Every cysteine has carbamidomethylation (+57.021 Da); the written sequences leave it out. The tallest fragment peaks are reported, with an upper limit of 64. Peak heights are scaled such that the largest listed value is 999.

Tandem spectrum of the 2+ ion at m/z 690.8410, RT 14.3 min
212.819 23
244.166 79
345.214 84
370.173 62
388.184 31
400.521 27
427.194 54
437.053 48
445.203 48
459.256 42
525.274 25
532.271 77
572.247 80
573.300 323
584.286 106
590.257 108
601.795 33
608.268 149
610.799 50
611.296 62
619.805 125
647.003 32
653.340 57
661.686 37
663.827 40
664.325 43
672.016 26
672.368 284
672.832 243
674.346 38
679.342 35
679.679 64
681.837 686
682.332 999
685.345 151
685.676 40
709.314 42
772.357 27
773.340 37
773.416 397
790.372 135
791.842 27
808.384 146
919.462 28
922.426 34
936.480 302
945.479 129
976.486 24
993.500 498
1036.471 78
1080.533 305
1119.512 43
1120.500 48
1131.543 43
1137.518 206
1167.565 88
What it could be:
1. AAASSGYTVNNTPK (99%)
Matched intensity: 80% | Bonds covered: 11 of 13 | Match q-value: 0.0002 | Protein: Staphylococcal secretory antigen ssaA1 (ssaA1, Q7A2K8) | Position in protein: 184-197 | Observed mass: 1379.667 Da
Labelled peaks:
212.819 23 n/a
244.166 79 y_2
345.214 84 y_3
370.173 62 b_5-H2O
388.184 31 b_5
400.521 27 n/a
427.194 54 b_6-H2O
437.053 48 n/a
445.203 48 b_6
459.256 42 y_4
525.274 25 n/a
532.271 77 n/a
572.247 80 n/a
573.300 323 y_5
584.286 106 y_11(2+)
590.257 108 b_7-H2O
601.795 33 n/a
608.268 149 b_7
610.799 50 y_12-H2O(2+)
611.296 62 y_12-NH3(2+)
619.805 125 y_12(2+)
647.003 32 n/a
653.340 57 n/a
661.686 37 n/a
663.827 40 n/a
664.325 43 n/a
672.016 26 n/a
672.368 284 y_6
672.832 243 n/a
674.346 38 n/a
679.342 35 n/a
679.679 64 n/a
681.837 686 p-H2O(2+)
682.332 999 p-NH3(2+)
685.345 151 n/a
685.676 40 n/a
709.314 42 b_8
772.357 27 n/a
773.340 37 n/a
773.416 397 y_7
790.372 135 b_9-H2O
791.842 27 n/a
808.384 146 b_9
919.462 28 n/a
922.426 34 b_10
936.480 302 y_8
945.479 129 n/a
976.486 24 n/a
993.500 498 y_9
1036.471 78 b_11
1080.533 305 y_10
1119.512 43 b_12-H2O
1120.500 48 b_12-NH3
1131.543 43 n/a
1137.518 206 b_12
1167.565 88 y_11

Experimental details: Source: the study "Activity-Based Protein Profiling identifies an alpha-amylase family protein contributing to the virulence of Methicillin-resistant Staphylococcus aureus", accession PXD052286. Source species: Staphylococcus aureus. Recorded for this sample: strain: USA300 JE2; material: cells; medium: tryptic soy agar with 100 mM MgCl2; time: 24 h growth; extract: streptavidin enrichment of probe-labelled proteins. The proteins underwent trypsin digestion. Note that the data were acquired on LTQ Orbitrap with CID fragmentation.